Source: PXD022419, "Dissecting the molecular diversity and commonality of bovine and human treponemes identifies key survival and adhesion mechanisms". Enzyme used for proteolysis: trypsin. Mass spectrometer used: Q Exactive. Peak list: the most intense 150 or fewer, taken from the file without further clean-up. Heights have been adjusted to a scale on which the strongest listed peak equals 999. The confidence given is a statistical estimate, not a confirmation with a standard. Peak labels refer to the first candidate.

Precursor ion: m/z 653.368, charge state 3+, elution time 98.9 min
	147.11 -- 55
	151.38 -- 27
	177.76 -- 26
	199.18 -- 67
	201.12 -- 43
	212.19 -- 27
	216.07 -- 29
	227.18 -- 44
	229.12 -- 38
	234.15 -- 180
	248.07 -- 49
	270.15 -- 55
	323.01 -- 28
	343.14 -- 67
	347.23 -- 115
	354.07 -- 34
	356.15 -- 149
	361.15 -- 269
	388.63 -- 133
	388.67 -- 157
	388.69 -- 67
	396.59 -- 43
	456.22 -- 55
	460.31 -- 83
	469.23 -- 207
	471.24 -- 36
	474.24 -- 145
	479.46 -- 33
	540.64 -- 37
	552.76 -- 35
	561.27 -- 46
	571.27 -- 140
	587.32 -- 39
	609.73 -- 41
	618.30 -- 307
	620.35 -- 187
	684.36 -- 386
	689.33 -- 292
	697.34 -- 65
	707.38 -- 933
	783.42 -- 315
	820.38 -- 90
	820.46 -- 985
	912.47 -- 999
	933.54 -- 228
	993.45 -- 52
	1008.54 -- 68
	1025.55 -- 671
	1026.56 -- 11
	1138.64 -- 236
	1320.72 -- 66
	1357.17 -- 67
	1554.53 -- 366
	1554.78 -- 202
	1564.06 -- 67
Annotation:
147.11 → y1
234.15 → y2
347.23 → y3
460.31 → y4
620.35 → y5
707.38 → y6
820.46 → y7
933.54 → y8
571.27 → b5
684.36 → b6
783.42 → b7
912.47 → b8
1025.55 → b9
1138.64 → b10
199.18 → LI-CO internal
201.12 → IS internal
227.18 → LI internal
229.12 → VE internal
248.07 → SC[Carbamidomethyl] internal
343.14 → ISC[Carbamidomethyl]-H2O internal
356.15 → PEE internal
361.15 → ISC[Carbamidomethyl] internal
469.23 → PEEI internal
471.24 → EEIV internal
474.24 → IISC[Carbamidomethyl] internal
697.34 → PEEIVE internal
1026.56 → b9 13C
Rank 1: KSPEEIVELIISC[Carbamidomethyl]LLSK - 0.99
Modified residues: carbamidomethylation on C13
Formula: C87H152N20O28S
Theoretical neutral mass: 1957.0806 Da
Matched intensity: 73%
Backbone bonds with an ion: 12 of 16
From protein: Cytidylate kinase (cmk, A0A0B7GWB0)
Residues whose order the peaks leave open: K1-E5